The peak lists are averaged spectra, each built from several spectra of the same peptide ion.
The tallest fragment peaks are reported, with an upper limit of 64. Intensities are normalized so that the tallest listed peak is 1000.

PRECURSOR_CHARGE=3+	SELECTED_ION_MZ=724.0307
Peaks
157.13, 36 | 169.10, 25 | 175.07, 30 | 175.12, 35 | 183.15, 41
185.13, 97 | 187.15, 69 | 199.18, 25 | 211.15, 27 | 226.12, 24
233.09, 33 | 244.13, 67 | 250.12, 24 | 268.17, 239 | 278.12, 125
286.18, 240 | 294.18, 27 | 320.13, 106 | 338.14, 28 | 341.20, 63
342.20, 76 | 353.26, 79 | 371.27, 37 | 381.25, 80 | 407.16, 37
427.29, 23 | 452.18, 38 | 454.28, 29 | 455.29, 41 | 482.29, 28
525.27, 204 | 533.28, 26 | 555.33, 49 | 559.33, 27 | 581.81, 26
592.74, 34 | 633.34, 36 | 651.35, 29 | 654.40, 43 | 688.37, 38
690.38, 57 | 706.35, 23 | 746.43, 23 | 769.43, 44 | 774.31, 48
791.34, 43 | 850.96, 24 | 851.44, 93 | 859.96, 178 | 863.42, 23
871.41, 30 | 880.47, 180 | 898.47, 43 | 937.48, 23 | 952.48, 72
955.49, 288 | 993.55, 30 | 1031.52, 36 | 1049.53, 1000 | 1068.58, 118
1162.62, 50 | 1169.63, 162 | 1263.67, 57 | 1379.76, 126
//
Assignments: [(341.20, "y3"), (454.28, "y4"), (555.33, "y5"), (654.40, "y6"), (769.43, "y7"), (898.47, "y8"), (955.49, "y9"), (1068.58, "y10"), (1169.63, "y11"), (1379.76, "y13"), (690.38, "y13(2+)"), (859.96, "y17(2+)"), (175.07, "b2"), (338.14, "b3"), (452.18, "b4"), (791.34, "b8"), (937.48, "y9-H2O"), (633.34, "y12-NH3(2+)"), (850.96, "y17-H2O(2+)"), (320.13, "b3-H2O"), (774.31, "b8-NH3"), (226.12, "int(PAG)")]
Matches:
  SSYNPAGNPLTIGEDVTIGHK 0.99
Mods: none
Chemical formula: C94H148N26O33
Calculated monoisotopic mass: 2169.0702 Da
Explained intensity: 31%

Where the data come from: The sample under study is from Escherichia coli. Precursor fragmentation: HCD.